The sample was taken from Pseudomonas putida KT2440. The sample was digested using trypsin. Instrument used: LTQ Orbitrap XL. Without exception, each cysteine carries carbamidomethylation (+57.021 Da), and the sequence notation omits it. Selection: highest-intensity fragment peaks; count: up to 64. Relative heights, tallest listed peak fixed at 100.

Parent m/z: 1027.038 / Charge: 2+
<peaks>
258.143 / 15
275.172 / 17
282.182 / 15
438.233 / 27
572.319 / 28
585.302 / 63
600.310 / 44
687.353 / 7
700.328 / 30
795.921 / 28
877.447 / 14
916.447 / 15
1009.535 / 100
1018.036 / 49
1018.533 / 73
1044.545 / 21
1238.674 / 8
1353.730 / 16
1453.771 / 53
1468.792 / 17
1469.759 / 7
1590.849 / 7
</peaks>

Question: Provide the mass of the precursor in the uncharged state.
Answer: It comes to 2052.061 Da, via (m/z − 1.00728) × 2.

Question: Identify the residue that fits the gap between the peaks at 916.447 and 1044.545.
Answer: The distance between the peaks is 128.098, which fits the residue mass of lysine (K), 128.095.

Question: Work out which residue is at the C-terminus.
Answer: K = lysine.

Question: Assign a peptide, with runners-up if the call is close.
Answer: LSVYHSQTKPLVDFYQK
Probability: 0.99

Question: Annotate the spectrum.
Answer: y2-NH3 = 258.14, y2 = 275.17, b3-H2O = 282.18, y3 = 438.23, a5 = 572.32, y4 = 585.30, b5 = 600.31, b6 = 687.35, y5 = 700.33, y13++ = 795.92, y14++ = 877.45, b8 = 916.45, y8 = 1009.54, prec-H2O++ = 1018.04, prec-NH3++ = 1018.53, b9 = 1044.55, y10 = 1238.67, b12 = 1353.73, y12 = 1453.77, b13 = 1468.79, y13 = 1590.85

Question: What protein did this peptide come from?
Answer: Adenylate kinase (adk, P0A136), residues 168 to 184.

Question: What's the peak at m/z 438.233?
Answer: m/z 438.233 is y3: the last 3 residues (YQK), charge 1+.

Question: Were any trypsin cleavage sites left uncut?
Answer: Count: 0.